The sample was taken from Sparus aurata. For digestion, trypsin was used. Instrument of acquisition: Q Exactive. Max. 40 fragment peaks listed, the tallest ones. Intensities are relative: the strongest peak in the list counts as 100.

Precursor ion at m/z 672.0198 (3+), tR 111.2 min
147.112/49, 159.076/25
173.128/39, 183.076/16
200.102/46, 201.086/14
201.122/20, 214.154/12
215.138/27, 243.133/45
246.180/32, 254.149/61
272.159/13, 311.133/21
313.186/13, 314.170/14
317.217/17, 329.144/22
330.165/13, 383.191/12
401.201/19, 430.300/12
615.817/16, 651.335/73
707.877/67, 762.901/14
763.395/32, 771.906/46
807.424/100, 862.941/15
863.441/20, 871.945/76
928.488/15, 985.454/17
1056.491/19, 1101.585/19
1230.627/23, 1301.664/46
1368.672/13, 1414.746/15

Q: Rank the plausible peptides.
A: ASLEAQIAEAEERGELAVK
Estimated probability: 0.99

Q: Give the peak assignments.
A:
ion	m/z
y1	147.112
b2	159.076
SL-CO internal	173.128
EA-H2O internal	183.076
AQ internal	200.102
EA internal	201.086
SL internal	201.122
LE-CO internal	215.138
LE internal	243.133
y2	246.180
b3-H2O	254.149
b3	272.159
EAQ-H2O internal	311.133
AQI internal	313.186
LEA internal	314.170
y3	317.217
EAQ internal	329.144
SLE internal	330.165
b4-H2O	383.191
b4	401.201
y4	430.300
y11^2+	615.817
y12^2+	651.335
y13^2+	707.877
y14-H2O^2+	762.901
y14-NH3^2+	763.395
y14^2+	771.906
y15^2+	807.424
y16-H2O^2+	862.941
y16-H2O^2+ M+1	863.441
y16^2+	871.945
y17^2+	928.488
y10	1101.585
y11	1230.627
y12	1301.664
y13	1414.746